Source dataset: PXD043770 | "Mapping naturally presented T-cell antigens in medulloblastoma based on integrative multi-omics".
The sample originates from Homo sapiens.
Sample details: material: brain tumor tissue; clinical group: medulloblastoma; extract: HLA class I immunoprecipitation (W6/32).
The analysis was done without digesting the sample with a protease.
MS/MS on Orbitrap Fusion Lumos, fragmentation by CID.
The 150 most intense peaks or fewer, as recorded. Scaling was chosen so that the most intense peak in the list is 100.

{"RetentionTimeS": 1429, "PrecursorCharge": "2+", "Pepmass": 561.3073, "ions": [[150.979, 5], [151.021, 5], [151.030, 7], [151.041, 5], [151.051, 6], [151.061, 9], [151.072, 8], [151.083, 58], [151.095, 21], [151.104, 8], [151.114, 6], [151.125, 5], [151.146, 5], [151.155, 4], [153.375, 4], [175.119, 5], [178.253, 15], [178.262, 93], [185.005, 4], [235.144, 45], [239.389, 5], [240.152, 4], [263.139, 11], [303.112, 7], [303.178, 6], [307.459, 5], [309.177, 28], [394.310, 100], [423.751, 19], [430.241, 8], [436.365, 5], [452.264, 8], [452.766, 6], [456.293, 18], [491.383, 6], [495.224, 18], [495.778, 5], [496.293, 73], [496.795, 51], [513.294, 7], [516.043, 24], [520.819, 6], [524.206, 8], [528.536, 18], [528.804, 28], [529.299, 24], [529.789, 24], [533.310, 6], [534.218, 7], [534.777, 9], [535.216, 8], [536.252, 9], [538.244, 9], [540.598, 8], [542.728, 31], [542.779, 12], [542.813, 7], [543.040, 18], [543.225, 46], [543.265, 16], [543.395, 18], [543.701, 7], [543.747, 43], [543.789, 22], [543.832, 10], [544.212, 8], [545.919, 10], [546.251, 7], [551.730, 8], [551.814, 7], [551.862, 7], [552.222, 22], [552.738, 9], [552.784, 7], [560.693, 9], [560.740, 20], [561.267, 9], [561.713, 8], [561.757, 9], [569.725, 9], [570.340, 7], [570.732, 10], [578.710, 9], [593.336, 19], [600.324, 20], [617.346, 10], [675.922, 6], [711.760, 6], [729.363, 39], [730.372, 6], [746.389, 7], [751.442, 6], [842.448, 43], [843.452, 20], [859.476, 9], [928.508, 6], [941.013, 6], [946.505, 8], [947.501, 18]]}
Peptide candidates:
* YVIESARQR - 0.99
Modifications: none | Calculated monoisotopic mass: 1120.5989 Da | Explained intensity: 19% | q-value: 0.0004 | Protein: Transcription factor SPT20 homolog (SUPT20H, Q8NEM7) | Protein positions: 14-22 | Measured neutral mass: 1120.600 Da
Peaks accounted for: 175.119 = y1 | 303.178 = y2 | 617.346 = y5 | 309.177 = y5++ | 746.389 = y6 | 859.476 = y7 | 430.241 = y7++ | 263.139 = b2 | 947.501 = b8 | 513.294 = y4-NH3 | 600.324 = y5-NH3 | 729.363 = y6-NH3 | 842.448 = y7-NH3 | 235.144 = a2 | 730.372 = y6-NH3 isotope | 843.452 = y7-NH3 isotope